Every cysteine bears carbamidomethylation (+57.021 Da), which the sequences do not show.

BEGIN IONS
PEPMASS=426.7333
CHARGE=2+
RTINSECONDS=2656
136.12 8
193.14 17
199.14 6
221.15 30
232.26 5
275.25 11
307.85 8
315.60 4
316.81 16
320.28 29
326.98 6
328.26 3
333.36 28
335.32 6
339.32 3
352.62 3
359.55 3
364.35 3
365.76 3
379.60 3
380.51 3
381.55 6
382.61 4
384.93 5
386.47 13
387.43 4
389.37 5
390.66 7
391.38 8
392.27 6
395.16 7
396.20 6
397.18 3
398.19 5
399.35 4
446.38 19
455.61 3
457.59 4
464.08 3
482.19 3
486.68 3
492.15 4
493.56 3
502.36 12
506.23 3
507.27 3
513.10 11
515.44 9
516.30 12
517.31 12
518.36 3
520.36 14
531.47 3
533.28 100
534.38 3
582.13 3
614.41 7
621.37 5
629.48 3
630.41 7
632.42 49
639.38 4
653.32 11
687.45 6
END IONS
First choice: GYVSLTGR
Confidence in the match: 0.99
Chemical formula: C37H61N11O12; Theoretical neutral mass: 851.4501 Da; Precursor error: +2.3 ppm; Explained intensity: 62%; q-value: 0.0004; Source protein: Very long-chain-fatty-acid--CoA ligase bubblegum (bgm, Q9V3S9); Organism: Drosophila melanogaster; Neutral mass: 851.452 Da
Ions assigned: imm(Y) = 136.12; a(2) = 193.14; b(2) = 221.15; y(2) = 232.26; y(6)-H2O++ = 307.85; y(6)++ = 316.81; b(3) = 320.28; y(3) = 333.36; y(4) = 446.38; b(5)-H2O = 502.36; y(5)-H2O = 515.44; y(5)-NH3 = 516.30; b(5) = 520.36; y(5) = 533.28; y(5) M+1 = 534.38; y(6)-H2O = 614.41; b(6) = 621.37; y(6) = 632.42

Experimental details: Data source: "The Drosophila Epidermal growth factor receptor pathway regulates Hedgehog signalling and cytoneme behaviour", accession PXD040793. Organism: Drosophila melanogaster. Sample conditions: material: whole larvae; genotype: act-Gal4, Gal80ts > UAS-Ihog-RFP; treatment: RFP-Trap pull-down of Ihog-RFP; time: 18 h transgene expression; extract: RFP-Trap immunoprecipitate. Digested with trypsin. Fragment spectra were generated by CID and measured on LTQ Orbitrap Velos. Fragment masses are of low resolution, good to about 0.5 m/z.